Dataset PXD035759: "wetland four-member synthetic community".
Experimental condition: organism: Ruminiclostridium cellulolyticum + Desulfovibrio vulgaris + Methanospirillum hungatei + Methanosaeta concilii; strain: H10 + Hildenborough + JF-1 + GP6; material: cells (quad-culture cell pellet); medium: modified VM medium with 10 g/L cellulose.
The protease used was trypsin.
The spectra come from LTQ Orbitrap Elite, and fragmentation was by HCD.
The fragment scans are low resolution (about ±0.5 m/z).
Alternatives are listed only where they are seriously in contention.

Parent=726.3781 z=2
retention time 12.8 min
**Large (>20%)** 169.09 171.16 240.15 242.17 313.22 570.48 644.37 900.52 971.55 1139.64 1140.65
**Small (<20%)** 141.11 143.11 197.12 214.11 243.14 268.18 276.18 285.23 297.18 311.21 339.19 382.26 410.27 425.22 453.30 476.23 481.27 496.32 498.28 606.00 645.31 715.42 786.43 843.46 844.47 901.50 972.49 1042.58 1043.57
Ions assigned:
y2+ 276.18
y4+ 476.23
y6+ 644.37
y7+ 715.42
y8+ 786.43
y9+ 843.46
y10+ 900.52
y11+ 971.55
y12+ 1042.58
y13+ 1139.64
y13++ 570.48
y14++ 606.00
b2+ 171.16
b3+ 242.17
b4+ 313.22
b5+ 410.27
b6+ 481.27
a2+ 143.11
a3+ 214.11
a4+ 285.23
a5+ 382.26
a6+ 453.30
y6+ isotope 645.31
y9+ isotope 844.47
y10+ isotope 901.50
y11+ isotope 972.49
y12+ isotope 1043.57
y13+ isotope 1140.65
Possible peptides:
1) VAAAPAAGGAAPAAEEK [99%]
Monoisotopic mass: 1450.7416 Da
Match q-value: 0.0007
Neutral mass: 1450.742 Da
Specificity: one end was not made by the enzyme
Residues the ladder does not order: V1-A2, P12-A13, A14-E15, E16-K17